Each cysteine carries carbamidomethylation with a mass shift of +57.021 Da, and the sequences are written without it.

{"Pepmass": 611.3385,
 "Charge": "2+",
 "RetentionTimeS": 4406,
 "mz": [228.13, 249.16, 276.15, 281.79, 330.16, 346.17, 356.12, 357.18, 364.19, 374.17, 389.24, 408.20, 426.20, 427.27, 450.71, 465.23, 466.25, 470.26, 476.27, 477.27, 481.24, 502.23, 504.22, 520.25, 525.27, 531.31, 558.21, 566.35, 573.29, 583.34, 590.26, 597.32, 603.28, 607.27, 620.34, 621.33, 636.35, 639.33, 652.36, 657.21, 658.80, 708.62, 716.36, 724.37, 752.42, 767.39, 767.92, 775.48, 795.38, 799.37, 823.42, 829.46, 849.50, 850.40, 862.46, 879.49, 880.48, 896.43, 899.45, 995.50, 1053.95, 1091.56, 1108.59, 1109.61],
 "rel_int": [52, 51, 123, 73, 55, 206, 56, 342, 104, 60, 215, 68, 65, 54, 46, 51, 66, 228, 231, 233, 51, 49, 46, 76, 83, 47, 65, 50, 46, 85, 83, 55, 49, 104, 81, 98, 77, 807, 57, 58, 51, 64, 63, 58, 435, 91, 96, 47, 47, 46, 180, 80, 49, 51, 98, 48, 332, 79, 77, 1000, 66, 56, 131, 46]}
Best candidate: LLDQIYSLEK
Confidence in the match: near certain, 99%
Theoretical neutral mass: 1220.6653 Da
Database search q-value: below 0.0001
Protein: Actin-like protein arp5 (arp5, Q9Y7X8)
Location: 533-542
Precursor neutral mass: 1220.662 Da
Identified fragments: {"y8": 995.50, "y5": 639.33, "y6": 752.42, "int LDQ": 357.18, "y7": 880.48, "int IYSL": 477.27, "y4": 476.27, "b4": 470.26, "y3": 389.24, "int IYS-H2O": 346.17, "y9": 1108.59, "y2": 276.15, "int IYS": 364.19, "y5-H2O": 621.33, "y7-H2O": 862.46, "b5": 583.34, "y9-NH3": 1091.56}

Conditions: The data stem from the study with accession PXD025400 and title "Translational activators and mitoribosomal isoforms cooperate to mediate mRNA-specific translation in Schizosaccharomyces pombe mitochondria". Taxonomy: Schizosaccharomyces pombe 927. Sample conditions: material: mitochondria; extract: anti-cMyc immunoprecipitate. Proteins were digested with trypsin. Mass spectrometer: timsTOF Pro.